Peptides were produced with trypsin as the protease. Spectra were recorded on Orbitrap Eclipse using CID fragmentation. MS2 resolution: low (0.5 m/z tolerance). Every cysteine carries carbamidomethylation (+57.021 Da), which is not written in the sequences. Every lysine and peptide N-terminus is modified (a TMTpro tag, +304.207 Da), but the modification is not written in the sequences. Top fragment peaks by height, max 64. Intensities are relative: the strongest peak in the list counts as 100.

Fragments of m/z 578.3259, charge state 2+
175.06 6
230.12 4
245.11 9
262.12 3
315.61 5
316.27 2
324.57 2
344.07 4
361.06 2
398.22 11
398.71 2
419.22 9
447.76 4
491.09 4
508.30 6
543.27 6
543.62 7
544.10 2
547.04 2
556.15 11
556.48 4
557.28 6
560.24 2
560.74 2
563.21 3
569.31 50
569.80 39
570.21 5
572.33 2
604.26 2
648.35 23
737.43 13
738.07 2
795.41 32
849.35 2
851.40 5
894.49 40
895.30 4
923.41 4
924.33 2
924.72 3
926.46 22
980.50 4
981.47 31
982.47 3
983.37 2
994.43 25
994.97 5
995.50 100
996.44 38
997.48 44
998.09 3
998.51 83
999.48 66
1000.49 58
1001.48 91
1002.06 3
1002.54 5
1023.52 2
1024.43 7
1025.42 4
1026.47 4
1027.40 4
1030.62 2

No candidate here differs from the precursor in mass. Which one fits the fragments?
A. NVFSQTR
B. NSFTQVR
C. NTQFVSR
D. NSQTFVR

C. Ion types: b and y; matched: 5 for A, 4 for B, 10 for C and 5 for D.

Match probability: 0.99
Peak annotations: 175.06 y_1, 245.11 y_2-NH3, 262.12 y_2, 419.22 b_1, 508.30 y_4, 569.31 precursor-H2O²⁺, 648.35 b_3, 737.43 y_6, 795.41 b_4, 894.49 b_5, 895.30 b_5 M+1, 981.47 b_6, 982.47 b_6 M+1